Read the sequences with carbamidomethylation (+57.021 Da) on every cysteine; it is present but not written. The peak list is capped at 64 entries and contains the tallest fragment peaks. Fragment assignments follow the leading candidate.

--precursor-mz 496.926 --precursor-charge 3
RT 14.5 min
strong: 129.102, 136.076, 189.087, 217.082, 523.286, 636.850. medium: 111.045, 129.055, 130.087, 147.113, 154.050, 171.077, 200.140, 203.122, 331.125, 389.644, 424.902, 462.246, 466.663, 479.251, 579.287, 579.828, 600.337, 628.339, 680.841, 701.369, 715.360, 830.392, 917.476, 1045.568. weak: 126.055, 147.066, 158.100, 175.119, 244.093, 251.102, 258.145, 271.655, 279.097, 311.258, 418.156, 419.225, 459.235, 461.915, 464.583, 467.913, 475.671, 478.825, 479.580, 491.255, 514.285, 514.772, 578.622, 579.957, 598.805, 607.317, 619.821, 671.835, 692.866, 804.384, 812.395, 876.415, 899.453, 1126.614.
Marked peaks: 147.113 is y1 +K; 804.384 is y6; 917.476 is y7 +L; 459.235 is y7++; 1045.568 is y8 +K; 523.286 is y8++; 579.828 is y9++ +I; 636.850 is y10++ +N; 424.902 is y10+++; 701.369 is y11++ +E; 467.913 is y11+++; 217.082 is b2 +SE; 331.125 is b3 +N; 607.317 is b10++; 671.835 is b11++ +E; 129.102 is y1-H2O; 130.087 is y1-NH3; 258.145 is y2-H2O; 899.453 is y7-H2O; 514.285 is y8-H2O++; 514.772 is y8-NH3++; 628.339 is y10-NH3++; 692.866 is y11-NH3++; 598.805 is b10-NH3++; 189.087 is a2; 491.255 is prec-NH3+++; 244.093 is internal EN
Best hit: SENIKLREENEK
Est. probability: 0.99
Formula: C61H105N19O24
Calculated mass: 1487.7580 Da
Share of listed intensity explained: 56%
Protein match: Coiled-coil domain-containing protein 89 (CCDC89, Q8N998)
Location: 145-156
Taxon: Homo sapiens
Residues whose order the peaks leave open: R7-N10

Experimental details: The sample under study is from Homo sapiens. Proteins were subjected to digestion with trypsin. Fragmentation type: HCD.